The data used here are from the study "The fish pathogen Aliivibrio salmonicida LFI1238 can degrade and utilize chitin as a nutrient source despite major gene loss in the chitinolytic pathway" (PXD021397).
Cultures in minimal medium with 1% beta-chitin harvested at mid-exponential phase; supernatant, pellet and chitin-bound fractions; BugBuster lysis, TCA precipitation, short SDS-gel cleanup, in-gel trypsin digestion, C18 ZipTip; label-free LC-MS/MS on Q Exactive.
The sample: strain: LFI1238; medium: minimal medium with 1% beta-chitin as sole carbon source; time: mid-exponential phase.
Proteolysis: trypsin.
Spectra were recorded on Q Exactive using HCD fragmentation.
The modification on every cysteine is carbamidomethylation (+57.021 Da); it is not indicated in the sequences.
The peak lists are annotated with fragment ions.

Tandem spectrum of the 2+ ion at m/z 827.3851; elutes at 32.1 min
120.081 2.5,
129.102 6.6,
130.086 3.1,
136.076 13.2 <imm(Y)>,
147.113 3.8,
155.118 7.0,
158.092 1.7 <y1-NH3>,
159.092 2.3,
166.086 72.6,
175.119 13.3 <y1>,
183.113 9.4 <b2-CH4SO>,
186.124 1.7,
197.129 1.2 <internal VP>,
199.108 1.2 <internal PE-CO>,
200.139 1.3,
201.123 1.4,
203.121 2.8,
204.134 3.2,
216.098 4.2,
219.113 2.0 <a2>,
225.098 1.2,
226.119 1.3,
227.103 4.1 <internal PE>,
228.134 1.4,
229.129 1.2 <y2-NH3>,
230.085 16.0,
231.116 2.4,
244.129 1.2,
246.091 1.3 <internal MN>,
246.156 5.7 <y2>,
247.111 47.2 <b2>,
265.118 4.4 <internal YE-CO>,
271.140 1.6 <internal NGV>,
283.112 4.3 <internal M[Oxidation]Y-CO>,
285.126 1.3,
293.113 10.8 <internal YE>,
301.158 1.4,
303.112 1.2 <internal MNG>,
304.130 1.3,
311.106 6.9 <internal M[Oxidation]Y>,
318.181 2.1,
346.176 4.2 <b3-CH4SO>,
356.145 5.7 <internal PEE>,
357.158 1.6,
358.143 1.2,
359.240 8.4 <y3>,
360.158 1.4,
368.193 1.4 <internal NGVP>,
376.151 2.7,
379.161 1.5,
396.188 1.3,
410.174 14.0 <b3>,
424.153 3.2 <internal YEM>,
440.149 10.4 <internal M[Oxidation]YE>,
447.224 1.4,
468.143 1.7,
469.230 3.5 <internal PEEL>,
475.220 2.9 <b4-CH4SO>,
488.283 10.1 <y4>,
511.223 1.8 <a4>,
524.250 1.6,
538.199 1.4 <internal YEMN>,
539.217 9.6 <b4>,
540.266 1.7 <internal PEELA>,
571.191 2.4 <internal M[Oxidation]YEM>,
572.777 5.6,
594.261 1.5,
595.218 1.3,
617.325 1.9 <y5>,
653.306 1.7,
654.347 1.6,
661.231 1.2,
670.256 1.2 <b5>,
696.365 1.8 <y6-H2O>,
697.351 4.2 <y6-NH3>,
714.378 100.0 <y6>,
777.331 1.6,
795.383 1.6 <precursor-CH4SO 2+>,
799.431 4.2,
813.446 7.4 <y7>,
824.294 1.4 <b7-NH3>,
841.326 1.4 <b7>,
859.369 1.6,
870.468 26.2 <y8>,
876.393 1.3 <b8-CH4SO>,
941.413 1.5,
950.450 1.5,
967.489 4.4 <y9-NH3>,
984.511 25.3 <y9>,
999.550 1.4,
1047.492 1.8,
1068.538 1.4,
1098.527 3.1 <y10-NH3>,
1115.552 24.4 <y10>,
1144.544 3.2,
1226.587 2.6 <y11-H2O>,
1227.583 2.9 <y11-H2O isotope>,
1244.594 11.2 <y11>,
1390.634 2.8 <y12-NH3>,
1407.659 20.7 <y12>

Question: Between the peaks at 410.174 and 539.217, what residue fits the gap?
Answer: Taking the difference yields 129.043, in agreement with glutamate (E), residue mass 129.043.

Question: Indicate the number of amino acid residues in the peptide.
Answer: It contains 14 residues.

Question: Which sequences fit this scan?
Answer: VM[Oxidation]YEMNGVPEELAR (99%)

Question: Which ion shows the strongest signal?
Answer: The signal at m/z 714.378 corresponds to y6, namely the last 6 residues (PEELAR), charge 1+.

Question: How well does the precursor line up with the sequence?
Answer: The error is +1.1 ppm relative to the theoretical m/z of 827.3842.

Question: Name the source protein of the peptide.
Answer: Large ribosomal subunit protein uL16 (rplP, B6EPT2), residues 101 to 114.